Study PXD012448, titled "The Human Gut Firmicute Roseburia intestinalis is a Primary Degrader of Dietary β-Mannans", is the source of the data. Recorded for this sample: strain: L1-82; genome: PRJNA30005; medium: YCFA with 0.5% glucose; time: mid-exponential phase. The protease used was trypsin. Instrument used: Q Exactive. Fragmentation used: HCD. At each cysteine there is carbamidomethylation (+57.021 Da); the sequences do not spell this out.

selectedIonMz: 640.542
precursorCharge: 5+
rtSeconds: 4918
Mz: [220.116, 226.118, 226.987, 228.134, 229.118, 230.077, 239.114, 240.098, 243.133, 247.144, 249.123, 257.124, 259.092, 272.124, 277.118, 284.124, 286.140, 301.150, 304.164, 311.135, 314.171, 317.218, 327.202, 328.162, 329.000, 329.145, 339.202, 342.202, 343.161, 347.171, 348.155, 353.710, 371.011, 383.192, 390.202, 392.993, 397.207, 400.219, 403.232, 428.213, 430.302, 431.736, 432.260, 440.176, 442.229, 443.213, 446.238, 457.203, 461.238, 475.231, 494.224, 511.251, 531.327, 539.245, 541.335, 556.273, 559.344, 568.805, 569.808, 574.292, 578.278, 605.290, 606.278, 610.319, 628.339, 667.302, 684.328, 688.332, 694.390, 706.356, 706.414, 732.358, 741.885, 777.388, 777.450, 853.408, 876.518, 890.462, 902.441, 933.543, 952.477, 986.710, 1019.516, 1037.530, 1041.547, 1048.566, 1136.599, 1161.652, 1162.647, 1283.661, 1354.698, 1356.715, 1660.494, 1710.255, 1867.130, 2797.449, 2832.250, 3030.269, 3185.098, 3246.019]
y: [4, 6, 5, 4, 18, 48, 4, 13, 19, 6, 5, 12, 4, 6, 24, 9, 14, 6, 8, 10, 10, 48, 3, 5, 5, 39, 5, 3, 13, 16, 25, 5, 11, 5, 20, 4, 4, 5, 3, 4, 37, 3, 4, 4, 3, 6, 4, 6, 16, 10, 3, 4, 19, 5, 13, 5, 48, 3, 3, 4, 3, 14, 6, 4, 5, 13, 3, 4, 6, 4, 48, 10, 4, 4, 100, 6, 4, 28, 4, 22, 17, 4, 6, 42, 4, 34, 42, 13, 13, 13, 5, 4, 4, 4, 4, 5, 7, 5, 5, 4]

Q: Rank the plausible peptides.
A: ALEEYKGVFVFAQQVDNVLDGVAFELLGK
Match probability: 99%
Close rivals: nothing close

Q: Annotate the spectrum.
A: 317.218 (y3 +LGK); 430.302 (y4 +L); 559.344 (y5 +E); 706.414 (y6 +F); 353.710 (y6 2+); 777.450 (y7 +A); 876.518 (y8 +V); 933.543 (y9 +G); 1048.566 (y10 +D); 1161.652 (y11 +L); 314.171 (b3 +ALE); 443.213 (b4 +E); 606.278 (b5 +Y); 890.462 (b8 +KGV); 1037.530 (b9 +F); 1136.599 (b10 +V); 568.805 (b10 2+); 1283.661 (b11 +F); 1354.698 (b12 +A); 741.885 (b13 2+ +Q); 1019.516 (b18 2+); 541.335 (y5-H2O); 578.278 (a5); 228.134 (int QV); 229.118 (int LD); 230.077 (int DN); 243.133 (int LE); 247.144 (int VF); 249.123 (int FE-CO); 257.124 (int QQ); 259.092 (int EE); 272.124 (int DGV); 277.118 (int FE); 286.140 (int LDG); 304.164 (int GVF); 327.202 (int NVL); 328.162 (int AQQ); 329.145 (int VDN); 343.161 (int QVD); 347.171 (int FAQ); 348.155 (int AFE); 390.202 (int FEL); 403.232 (int GVFV); 428.213 (int VDNV); 432.260 (int KGVF); 442.229 (int DNVL); 446.238 (int VFAQ); 457.203 (int QVDN); 461.238 (int AFEL); 475.231 (int FAQQ); 1162.647 (y11 iso1)

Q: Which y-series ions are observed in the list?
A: y3, y4, y5, y6, y7, y8, y9, y10 and y11.

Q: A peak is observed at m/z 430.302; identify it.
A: The peak at m/z 430.302 belongs to y4, i.e. the last 4 residues (LLGK), charge 1+.

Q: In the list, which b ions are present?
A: b3, b4, b5, b8, b9, b10, b11, b12, b13 and b18.